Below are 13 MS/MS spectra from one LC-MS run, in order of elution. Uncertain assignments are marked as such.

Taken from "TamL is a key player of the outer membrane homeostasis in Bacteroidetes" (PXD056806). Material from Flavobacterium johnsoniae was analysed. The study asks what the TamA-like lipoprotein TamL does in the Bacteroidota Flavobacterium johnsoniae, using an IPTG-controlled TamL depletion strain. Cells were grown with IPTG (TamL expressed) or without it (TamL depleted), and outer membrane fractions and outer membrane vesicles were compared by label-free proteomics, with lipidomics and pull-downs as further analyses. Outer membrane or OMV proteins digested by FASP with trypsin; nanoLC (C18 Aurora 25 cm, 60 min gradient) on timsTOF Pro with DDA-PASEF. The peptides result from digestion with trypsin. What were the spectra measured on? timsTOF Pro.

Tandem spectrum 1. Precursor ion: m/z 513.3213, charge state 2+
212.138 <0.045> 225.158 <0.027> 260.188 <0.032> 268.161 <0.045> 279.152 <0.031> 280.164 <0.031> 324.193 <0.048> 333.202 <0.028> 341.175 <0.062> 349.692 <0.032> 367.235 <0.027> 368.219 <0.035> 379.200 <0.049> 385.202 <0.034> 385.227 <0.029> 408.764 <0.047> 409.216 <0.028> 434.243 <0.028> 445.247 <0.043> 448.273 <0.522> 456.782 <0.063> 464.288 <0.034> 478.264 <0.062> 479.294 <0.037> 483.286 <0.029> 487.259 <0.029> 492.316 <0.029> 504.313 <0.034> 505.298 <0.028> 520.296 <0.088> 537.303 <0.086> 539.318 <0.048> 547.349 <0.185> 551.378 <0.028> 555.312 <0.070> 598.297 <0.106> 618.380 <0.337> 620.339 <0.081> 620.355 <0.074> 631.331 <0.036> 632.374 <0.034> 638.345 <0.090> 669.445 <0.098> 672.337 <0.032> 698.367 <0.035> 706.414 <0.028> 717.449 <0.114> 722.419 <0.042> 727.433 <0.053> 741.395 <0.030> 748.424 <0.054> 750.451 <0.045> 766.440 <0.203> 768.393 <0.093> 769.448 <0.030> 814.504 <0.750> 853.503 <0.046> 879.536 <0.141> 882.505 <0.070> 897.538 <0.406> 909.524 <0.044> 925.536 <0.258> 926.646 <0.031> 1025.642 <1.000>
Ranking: {"KT(-h2o)PVAVSTIK": 0.90}
Peak annotations: 448.27 = y4, 547.35 = y5, 618.38 = y6, 717.45 = y7, 814.50 = y8, 897.54 = y9, 212.14 = b2, 479.29 = b5, 333.20 = b7++, 766.44 = b8, 879.54 = b9, 324.19 = b7-H2O++, 748.42 = b8-H2O, 504.31 = precursor-H2O++, 280.16 = internal T(-h2o)PV, 367.24 = internal PVAV, 555.31 = internal PVAVST

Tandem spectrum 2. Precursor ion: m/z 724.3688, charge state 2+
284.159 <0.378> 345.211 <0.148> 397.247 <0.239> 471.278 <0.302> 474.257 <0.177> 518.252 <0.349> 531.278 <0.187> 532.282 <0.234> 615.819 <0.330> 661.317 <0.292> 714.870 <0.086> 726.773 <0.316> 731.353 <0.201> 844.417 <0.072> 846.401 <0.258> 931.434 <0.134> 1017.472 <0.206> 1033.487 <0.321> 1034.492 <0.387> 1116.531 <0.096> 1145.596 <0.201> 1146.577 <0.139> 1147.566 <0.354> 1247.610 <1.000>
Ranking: {"TVTITSNAEGQ(deam)PTK": 0.98}
Peak annotations: 345.21 = y3, 474.26 = y4, 531.28 = y5, 731.35 = y7, 1033.49 = y10, 1146.58 = y11, 1247.61 = y12, 284.16 = b3-H2O, 397.25 = b4-H2O, 1034.49 = y10 isotope

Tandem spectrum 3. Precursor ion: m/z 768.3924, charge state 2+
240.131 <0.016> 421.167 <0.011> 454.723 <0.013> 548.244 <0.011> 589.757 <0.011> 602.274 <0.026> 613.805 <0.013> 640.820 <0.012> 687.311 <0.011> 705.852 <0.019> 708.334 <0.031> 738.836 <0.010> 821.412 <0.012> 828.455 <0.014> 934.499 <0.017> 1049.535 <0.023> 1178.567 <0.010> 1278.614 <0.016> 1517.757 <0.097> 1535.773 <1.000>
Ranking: {"KETQDLLNSC(cam)TVK": 0.90}
Peak annotations: 708.33 = y6, 821.41 = y7, 934.50 = y8, 1049.54 = y9, 1278.61 = y11, 602.27 = b5, 828.46 = b7, 240.13 = b2-H2O, 1535.77 = precursor

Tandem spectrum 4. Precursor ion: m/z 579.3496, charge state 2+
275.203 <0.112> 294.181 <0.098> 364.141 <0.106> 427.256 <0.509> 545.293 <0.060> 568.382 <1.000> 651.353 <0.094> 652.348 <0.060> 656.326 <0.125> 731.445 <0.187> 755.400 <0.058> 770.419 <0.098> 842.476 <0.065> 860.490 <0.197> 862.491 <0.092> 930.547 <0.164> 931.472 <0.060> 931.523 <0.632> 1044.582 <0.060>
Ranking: {"ILAQ(deam)YPPVKK": 0.99}
Peak annotations: 275.20 = y2, 568.38 = y5, 731.45 = y6, 860.49 = y7, 931.52 = y8, 427.26 = b4, 294.18 = internal PPV

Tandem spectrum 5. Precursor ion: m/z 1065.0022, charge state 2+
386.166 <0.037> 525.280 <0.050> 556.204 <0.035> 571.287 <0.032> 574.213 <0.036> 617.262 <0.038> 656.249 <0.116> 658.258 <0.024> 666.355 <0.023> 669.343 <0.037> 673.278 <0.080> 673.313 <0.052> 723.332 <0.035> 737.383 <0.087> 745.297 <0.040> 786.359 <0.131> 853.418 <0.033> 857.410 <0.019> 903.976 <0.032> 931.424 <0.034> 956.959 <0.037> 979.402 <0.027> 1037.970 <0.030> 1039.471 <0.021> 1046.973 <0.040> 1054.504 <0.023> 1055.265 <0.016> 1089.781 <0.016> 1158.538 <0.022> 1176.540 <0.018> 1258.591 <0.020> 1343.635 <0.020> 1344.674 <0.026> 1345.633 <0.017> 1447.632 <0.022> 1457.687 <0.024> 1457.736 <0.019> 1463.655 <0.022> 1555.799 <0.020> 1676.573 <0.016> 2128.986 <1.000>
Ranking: {"TDADGNVISTTTTDAPTSFSK": 0.40}
Peak annotations: 666.36 = y6, 737.38 = y7, 1054.50 = y10, 1343.64 = y13, 1555.80 = y15, 956.96 = y19++, 574.21 = b6, 673.28 = b7, 786.36 = b8, 1176.54 = b12, 1463.66 = b15, 556.20 = b6-H2O, 656.25 = b7-NH3, 1158.54 = b12-H2O, 2128.99 = precursor, 386.17 = internal DGNV

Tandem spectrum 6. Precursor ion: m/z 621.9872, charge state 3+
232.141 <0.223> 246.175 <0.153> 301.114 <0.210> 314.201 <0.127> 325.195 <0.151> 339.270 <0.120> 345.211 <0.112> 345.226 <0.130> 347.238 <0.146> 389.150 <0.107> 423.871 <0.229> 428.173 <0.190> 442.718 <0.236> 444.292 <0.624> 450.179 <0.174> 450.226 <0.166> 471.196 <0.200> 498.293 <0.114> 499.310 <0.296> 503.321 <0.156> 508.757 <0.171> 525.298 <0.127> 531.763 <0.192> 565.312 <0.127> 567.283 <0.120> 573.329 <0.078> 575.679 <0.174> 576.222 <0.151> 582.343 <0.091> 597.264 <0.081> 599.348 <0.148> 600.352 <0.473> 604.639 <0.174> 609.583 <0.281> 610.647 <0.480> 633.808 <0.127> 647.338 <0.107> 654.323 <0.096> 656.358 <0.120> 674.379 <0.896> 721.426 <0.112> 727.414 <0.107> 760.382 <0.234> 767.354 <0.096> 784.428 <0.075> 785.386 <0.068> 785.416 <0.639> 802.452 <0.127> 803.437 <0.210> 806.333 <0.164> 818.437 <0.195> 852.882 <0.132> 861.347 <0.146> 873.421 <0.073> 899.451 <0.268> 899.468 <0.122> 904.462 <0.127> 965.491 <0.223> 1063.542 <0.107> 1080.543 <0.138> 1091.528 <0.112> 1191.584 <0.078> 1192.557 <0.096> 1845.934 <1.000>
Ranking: {"RLDITNAN(deam)YQTEVLGR": 0.50, "RLDITN(deam)ANYQTEVLGR": 0.45}
The site of the modification is ambiguous.
Peak annotations for the leading candidate: 232.14 = y2, 345.23 = y3, 444.29 = y4, 573.33 = y5, 674.38 = y6, 802.45 = y7, 965.49 = y8, 1080.54 = y9, 599.35 = b5, 784.43 = b7, 899.45 = b8, 450.23 = b8++, 531.76 = b9++, 760.38 = b13++, 785.42 = y7-NH3, 567.28 = y10-H2O++, 301.11 = internal NAN(deam)

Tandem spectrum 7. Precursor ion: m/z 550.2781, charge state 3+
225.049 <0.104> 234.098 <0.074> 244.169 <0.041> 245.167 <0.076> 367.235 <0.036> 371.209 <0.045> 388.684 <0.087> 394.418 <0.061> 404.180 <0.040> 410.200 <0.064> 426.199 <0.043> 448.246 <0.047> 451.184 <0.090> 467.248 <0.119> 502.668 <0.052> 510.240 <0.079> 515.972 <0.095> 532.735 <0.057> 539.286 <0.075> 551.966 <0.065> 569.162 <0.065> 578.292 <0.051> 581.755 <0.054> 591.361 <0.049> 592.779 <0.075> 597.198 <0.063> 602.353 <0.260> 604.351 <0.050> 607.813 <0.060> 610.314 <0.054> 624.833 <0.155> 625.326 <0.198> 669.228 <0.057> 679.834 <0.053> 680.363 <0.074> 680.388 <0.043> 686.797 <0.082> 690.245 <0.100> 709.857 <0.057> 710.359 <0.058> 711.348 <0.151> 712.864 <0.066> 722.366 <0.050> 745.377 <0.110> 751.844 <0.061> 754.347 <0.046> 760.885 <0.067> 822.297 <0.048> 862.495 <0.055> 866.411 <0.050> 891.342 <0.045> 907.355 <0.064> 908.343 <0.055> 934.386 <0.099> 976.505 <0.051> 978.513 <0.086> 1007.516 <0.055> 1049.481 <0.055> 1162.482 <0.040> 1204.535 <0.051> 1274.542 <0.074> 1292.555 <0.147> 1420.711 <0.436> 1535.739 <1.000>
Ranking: {"IDGN(deam)DRDFLGTSLPK": 0.85}
Peak annotations: 244.17 = y2, 602.35 = y6, 862.50 = y8, 624.83 = y11++, 1420.71 = y13, 1535.74 = y14, 934.39 = b8, 1292.56 = b12, 1274.54 = b12-H2O

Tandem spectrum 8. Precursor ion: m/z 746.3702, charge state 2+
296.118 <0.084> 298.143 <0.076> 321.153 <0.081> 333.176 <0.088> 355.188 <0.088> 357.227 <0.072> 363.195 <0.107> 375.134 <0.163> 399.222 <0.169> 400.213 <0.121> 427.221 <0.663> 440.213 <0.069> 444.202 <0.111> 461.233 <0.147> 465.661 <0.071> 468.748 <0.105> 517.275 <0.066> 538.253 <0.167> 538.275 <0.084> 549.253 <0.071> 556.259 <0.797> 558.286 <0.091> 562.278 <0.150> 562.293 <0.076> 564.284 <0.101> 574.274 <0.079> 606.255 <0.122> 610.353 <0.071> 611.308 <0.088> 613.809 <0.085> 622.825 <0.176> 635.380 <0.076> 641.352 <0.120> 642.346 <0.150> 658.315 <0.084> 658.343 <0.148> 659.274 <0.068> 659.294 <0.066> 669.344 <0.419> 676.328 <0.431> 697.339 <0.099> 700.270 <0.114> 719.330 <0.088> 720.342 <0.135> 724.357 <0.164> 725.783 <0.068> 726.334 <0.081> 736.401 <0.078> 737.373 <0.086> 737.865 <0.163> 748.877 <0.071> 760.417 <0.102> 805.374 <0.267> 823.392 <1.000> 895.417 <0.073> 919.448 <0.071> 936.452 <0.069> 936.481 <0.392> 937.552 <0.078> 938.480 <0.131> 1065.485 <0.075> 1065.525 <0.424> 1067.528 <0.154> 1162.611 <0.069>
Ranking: {"ET(-h2o)TLEIFNTQDAK": 0.35, "ETT(-h2o)LEIFNTQDAK": 0.35, "E(-h2o)TTLEIFNTQDAK": 0.15}
The site of the modification is ambiguous.
Peak annotations for the leading candidate: 333.18 = y3, 461.23 = y4, 562.28 = y5, 676.33 = y6, 823.39 = y7, 936.48 = y8, 468.75 = y8++, 1065.53 = y9, 427.22 = b4, 556.26 = b5, 669.34 = b6, 444.20 = y4-NH3, 658.32 = y6-H2O, 659.29 = y6-NH3, 805.37 = y7-H2O, 919.45 = y8-NH3, 538.25 = b5-H2O, 399.22 = a4, 641.35 = a6, 737.37 = precursor-H2O++, 737.87 = precursor-NH3++

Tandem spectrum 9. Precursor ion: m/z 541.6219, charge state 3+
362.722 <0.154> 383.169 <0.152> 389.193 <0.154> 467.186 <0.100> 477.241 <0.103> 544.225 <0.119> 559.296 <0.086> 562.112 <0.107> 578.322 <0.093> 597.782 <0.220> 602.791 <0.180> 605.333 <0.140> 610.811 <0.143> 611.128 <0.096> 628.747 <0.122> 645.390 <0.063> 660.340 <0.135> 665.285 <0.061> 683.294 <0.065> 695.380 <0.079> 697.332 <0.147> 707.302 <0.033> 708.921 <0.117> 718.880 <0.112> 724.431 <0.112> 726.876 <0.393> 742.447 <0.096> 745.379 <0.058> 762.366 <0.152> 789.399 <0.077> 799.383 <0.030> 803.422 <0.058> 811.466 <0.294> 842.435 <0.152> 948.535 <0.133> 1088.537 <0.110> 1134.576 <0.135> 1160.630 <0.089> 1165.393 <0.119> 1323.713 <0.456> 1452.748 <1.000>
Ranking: no reliable match

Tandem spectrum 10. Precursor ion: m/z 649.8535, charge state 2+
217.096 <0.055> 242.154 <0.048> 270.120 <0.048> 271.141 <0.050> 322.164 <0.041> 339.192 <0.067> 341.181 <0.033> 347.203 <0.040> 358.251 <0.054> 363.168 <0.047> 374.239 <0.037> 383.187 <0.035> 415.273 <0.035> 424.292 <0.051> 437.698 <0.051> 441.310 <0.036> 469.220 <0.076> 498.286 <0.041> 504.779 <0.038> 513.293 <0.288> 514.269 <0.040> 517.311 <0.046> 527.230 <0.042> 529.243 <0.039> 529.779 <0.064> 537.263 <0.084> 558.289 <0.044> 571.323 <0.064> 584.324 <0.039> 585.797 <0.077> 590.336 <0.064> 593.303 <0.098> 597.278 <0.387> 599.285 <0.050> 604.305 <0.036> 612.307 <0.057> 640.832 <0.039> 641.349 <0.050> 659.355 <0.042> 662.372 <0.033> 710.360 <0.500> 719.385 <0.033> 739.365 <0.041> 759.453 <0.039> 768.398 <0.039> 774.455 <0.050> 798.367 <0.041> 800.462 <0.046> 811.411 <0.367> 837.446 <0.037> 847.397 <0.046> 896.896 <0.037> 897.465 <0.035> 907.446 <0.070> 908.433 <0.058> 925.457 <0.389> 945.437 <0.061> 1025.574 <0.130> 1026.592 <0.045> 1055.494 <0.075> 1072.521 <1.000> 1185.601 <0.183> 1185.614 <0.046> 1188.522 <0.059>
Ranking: {"IIFNTLQMYR": 0.99}
Peak annotations: 469.22 = y3, 597.28 = y4, 710.36 = y5, 811.41 = y6, 925.46 = y7, 1072.52 = y8, 1185.61 = y9, 593.30 = y9++, 374.24 = b3, 907.45 = y7-H2O, 908.43 = y7-NH3, 1055.49 = y8-NH3, 571.32 = b5-H2O, 640.83 = precursor-H2O++

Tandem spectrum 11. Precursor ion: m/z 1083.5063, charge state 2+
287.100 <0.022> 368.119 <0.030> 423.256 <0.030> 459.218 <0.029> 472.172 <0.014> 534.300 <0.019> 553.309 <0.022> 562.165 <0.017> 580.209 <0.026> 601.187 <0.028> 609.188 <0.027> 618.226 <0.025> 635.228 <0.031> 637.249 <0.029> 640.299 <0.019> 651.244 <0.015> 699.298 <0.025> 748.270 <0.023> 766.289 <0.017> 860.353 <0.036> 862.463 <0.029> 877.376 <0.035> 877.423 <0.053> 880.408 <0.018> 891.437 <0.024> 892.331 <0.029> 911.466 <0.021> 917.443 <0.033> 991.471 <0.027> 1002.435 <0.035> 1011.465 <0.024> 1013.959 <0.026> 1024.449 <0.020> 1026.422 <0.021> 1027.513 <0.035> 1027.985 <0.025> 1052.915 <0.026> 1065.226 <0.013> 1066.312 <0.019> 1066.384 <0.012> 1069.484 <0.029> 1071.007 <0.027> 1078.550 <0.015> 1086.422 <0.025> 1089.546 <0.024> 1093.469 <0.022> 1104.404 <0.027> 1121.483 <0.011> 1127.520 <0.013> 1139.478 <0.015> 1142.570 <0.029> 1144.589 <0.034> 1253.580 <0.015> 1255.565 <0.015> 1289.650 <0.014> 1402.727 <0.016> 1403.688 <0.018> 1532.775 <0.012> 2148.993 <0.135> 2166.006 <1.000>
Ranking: {"NAN(deam)GNYEIFNLEYAEYIK": 0.65, "NANGN(deam)YEIFNLEYAEYIK": 0.05, "N(deam)ANGNYEIFNLEYAEYIK": 0.05}
The site of the modification is ambiguous.
Peak annotations for the leading candidate: 423.26 = y3, 1142.57 = y9, 1289.65 = y10, 1402.73 = y11, 472.17 = b5, 877.38 = b8, 1024.45 = b9, 534.30 = y4-H2O, 618.23 = b6-NH3, 860.35 = b8-NH3, 2166.01 = precursor

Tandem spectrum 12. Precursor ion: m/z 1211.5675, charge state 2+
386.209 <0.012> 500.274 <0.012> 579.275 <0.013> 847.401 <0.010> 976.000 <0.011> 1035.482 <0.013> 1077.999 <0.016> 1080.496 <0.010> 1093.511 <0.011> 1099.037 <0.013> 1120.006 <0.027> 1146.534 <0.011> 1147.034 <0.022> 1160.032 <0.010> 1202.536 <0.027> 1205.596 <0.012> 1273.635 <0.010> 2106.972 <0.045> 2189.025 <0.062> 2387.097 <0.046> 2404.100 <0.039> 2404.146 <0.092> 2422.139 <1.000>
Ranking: {"ALMGTASTNWQDEIFHTALTTN": 0.60}
Peak annotations: 2106.97 = y19, 847.40 = b9, 2189.03 = b20, 1035.48 = b19-H2O++, 2422.14 = precursor

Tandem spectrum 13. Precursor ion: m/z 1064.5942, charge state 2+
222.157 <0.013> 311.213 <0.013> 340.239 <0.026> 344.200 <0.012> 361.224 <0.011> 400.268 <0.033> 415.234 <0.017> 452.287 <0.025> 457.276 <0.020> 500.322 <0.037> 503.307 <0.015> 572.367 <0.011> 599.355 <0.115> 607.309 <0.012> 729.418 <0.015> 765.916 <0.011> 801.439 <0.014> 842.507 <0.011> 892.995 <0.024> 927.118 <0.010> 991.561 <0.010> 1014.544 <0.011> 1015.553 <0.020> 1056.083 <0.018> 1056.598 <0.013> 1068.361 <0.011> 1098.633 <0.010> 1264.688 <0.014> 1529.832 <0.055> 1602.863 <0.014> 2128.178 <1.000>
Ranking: {"FPVLAAPAVTFGDITEVPKR": 0.90}
Peak annotations: 400.27 = y3, 729.42 = y6, 842.51 = y7, 1014.54 = y9, 1529.83 = y14, 893.00 = y17++, 344.20 = b3, 457.28 = b4, 599.36 = b6, 1056.08 = precursor-NH3++, 2128.18 = precursor